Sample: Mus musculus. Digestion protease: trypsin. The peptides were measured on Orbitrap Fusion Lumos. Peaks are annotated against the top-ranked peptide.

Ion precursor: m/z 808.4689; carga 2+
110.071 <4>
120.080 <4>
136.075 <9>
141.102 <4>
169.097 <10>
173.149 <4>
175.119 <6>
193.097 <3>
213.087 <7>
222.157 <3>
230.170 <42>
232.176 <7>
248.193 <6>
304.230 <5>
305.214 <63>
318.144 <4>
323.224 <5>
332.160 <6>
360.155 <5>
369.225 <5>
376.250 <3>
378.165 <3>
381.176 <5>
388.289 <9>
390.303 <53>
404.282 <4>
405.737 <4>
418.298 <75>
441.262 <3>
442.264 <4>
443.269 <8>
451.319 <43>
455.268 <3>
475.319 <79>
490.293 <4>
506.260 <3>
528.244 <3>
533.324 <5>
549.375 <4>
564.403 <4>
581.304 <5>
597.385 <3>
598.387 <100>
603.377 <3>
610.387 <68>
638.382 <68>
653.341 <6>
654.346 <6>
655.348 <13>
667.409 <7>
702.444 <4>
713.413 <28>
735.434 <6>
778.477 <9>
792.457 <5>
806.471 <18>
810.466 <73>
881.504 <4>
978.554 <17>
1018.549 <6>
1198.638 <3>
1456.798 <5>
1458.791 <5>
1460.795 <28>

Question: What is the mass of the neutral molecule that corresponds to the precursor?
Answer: In daltons, 1614.923, from (m/z − 1.00728) × 2.

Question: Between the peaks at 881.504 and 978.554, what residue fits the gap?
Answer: Measured gap 97.050 versus residue mass 97.053: a match to proline (P).

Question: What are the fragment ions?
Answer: y1 at 451.319 | y2 at 598.387 | y3 at 713.413 | y4 at 810.466 | y4²⁺ at 405.737 | y5 at 881.504 | y6 at 978.554 | y8 at 1198.638 | b1 at 418.298 | b2 at 475.319 | b3 at 638.382 | b4 at 735.434 | b5 at 806.471 | b7 at 1018.549 | y4-H2O at 792.457 | a1 at 390.303 | a3 at 610.387 | a5 at 778.477 | int(PA-CO) at 141.102 | int(PA) at 169.097 | int(PN[Deamidated]) at 213.087 | int(GYP) at 318.144 | int(YPA) at 332.160 | int(PN[Deamidated]F) at 360.155 | int(PAPN[Deamidated]) at 381.176 | int(PAPN[Deamidated]F) at 528.244 | imm. F at 120.080 | imm. Y at 136.075 | cleaved tag at 305.214

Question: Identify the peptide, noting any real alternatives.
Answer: [TMTpro]-IGYPAPN[Deamidated]FK[TMTpro]
Assignment confidence: 0.99
Lower-ranked matches: -